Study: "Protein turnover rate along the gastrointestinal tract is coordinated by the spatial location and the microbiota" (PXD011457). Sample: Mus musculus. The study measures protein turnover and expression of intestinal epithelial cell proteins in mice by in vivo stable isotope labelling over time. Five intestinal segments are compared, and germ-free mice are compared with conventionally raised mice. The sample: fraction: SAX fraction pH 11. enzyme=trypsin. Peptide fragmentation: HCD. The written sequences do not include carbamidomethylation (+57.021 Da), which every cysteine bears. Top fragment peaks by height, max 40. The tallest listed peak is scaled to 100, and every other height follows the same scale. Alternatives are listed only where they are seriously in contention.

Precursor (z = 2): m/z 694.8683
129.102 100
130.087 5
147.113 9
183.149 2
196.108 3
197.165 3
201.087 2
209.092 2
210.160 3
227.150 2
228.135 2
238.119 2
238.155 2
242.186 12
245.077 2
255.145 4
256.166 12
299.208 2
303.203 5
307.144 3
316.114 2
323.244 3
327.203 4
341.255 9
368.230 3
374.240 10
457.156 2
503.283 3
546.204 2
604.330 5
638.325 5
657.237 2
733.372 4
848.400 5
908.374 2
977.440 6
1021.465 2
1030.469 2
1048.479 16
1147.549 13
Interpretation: IKVAEDETEAGVK
ID confidence: 99%
Modified residues: none; Theoretical neutral mass: 1387.7195 Da; Precursor error: +1.9 ppm; Bonds covered: 11 of 12; Taxon: Mus musculus; Measured neutral mass: 1387.722 Da; Residues the ladder does not order: G11-V12
Interpreted peaks: 129.10 -> y(1)-H2O, 1048.48 -> y(10), 1147.55 -> y(11), 242.19 -> b(2), 374.24 -> y(4), 147.11 -> y(1), 341.26 -> b(3), 977.44 -> y(9), 303.20 -> y(3), 848.40 -> y(8), 638.33 -> y(12) 2+, 130.09 -> y(1)-NH3, 604.33 -> y(6), 733.37 -> y(7), 503.28 -> y(5), 323.24 -> b(3)-H2O, 245.08 -> internal ED, 299.21 -> internal KVA, 316.11 -> internal AED, 1030.47 -> y(10)-H2O, 201.09 -> internal AE, 228.14 -> internal AGV